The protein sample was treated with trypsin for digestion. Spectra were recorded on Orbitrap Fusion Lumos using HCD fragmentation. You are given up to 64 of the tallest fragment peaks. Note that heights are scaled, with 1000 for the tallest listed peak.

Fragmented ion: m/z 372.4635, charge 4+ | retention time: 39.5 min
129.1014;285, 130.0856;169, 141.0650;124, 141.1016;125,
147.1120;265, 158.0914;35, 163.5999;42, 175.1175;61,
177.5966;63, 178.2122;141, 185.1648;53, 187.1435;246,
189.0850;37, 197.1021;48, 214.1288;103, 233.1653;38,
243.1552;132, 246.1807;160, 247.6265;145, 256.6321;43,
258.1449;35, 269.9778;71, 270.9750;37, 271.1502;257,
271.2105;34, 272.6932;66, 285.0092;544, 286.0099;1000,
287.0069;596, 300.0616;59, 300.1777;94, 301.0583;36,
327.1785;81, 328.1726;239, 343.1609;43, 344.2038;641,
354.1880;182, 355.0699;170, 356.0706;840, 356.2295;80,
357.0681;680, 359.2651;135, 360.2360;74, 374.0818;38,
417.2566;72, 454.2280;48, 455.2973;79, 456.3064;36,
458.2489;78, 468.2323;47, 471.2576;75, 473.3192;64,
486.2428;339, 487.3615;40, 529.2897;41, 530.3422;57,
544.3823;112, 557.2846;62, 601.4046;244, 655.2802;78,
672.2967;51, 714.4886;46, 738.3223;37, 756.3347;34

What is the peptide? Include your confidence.
RGGTNADTIK[GG]LVK, very strong

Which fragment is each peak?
{"y1": 147.1120, "y2": 246.1807, "y3": 359.2651, "y4": 601.4046, "y5": 714.4886, "b2": 214.1288, "b3": 271.1502, "b5": 486.2428, "b6": 557.2846, "b7": 672.2967, "y1-H2O": 129.1014, "y1-NH3": 130.0856, "b2-NH3": 197.1021, "b4-H2O": 354.1880, "b4-H2O^2": 177.5966, "b5-H2O": 468.2323, "b7-NH3": 655.2802, "b8-NH3": 756.3347, "a3": 243.1552, "a5": 458.2489, "int K[GG]LV": 455.2973}

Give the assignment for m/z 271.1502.
m/z: 271.1502 | Ion: b3 | Description: the first 3 residues (RGG), charge 1+

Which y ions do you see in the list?
y1, y2, y3, y4 and y5.